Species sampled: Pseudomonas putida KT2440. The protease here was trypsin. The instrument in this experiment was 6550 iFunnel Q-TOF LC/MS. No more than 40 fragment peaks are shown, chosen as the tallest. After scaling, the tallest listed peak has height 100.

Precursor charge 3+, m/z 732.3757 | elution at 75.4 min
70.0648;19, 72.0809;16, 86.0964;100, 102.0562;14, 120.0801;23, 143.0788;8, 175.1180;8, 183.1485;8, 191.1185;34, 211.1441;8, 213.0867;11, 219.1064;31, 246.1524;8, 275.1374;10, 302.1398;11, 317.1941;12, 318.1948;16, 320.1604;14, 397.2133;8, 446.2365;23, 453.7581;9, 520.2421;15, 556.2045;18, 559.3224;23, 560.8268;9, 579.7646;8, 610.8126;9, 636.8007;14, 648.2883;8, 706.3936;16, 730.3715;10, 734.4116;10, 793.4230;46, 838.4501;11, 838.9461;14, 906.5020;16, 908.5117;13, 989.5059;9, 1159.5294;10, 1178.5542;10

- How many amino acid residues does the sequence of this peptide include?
  Its length is 20 residues.

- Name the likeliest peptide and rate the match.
  AFTAEPISEETLLSFLEAAR
Confidence in the match: 99%

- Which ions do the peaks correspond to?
  70.0648 -> immonium P, 86.0964 -> immonium L/I, 102.0562 -> immonium E, 120.0801 -> immonium F, 175.1180 -> y1, 183.1485 -> int(PI-28), 191.1185 -> a2, 211.1441 -> int(PI), 246.1524 -> y2, 317.1941 -> y3, 320.1604 -> b3, 397.2133 -> y7^2+, 446.2365 -> y4, 453.7581 -> y8^2+, 520.2421 -> b5, 559.3224 -> y5, 560.8268 -> y10^2+, 706.3936 -> y6, 730.3715 -> b7, 793.4230 -> y7, 838.4501 -> y15^2+, 838.9461 -> y15^2+ M+1, 906.5020 -> y8